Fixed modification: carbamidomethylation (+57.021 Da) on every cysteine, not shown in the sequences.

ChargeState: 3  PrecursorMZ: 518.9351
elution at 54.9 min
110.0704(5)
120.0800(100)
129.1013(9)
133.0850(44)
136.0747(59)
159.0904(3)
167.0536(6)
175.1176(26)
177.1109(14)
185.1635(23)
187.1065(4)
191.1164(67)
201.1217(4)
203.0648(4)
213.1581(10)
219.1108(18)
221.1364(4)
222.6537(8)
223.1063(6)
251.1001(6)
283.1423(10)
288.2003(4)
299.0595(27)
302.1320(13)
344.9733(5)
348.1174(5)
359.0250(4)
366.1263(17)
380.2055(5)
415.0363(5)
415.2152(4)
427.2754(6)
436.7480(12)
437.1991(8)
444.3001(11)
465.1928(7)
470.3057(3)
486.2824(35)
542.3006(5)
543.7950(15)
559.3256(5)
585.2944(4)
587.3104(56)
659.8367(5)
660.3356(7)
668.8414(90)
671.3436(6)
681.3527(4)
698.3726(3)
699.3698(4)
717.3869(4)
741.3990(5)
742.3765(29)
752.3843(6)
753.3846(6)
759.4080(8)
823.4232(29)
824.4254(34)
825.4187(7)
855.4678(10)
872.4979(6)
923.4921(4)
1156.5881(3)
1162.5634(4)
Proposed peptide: AFYSDVIAEDLRR [99%]
Mods: none
Elemental formula: C69H107N19O22
Calculated mass: 1553.7838 Da
Mass error: -0.2 ppm
Species: Homo sapiens
Neutral mass: 1553.783 Da
Peak identities:
120.0800 Imm-F
668.8414 y(11)(2+)
191.1164 a(2)
136.0747 Imm-Y
587.3104 y(10)(2+)
486.2824 y(8)(2+)
742.3765 y(12)(2+)
175.1176 y(1)
185.1635 VI-CO internal
219.1108 b(2)
366.1263 YSD internal
543.7950 y(9)(2+)
302.1320 SDV internal
436.7480 y(7)(2+)
444.3001 y(3)
213.1581 VI internal
855.4678 y(7)-NH3
759.4080 y(6)
222.6537 y(3)(2+)
465.1928 YSDV internal
660.3356 y(11)-NH3(2+)
872.4979 y(7)
427.2754 y(3)-NH3
671.3436 y(5)-NH3
251.1001 YS internal
223.1063 YS-CO internal
348.1174 YSD-H2O internal
380.2055 y(6)(2+)
741.3990 y(6)-H2O
659.8367 y(11)-H2O(2+)
559.3256 y(4)
542.3006 y(4)-NH3
415.2152 SDVI internal
203.0648 SD internal
1156.5881 y(10)-NH3

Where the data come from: This one is from Homo sapiens. Recorded for this sample: material: urine; method: MStern blot, Q Exactive, 75 min gradient, DDA. The peptides come from proteins digested with trypsin. Precursors were fragmented using HCD.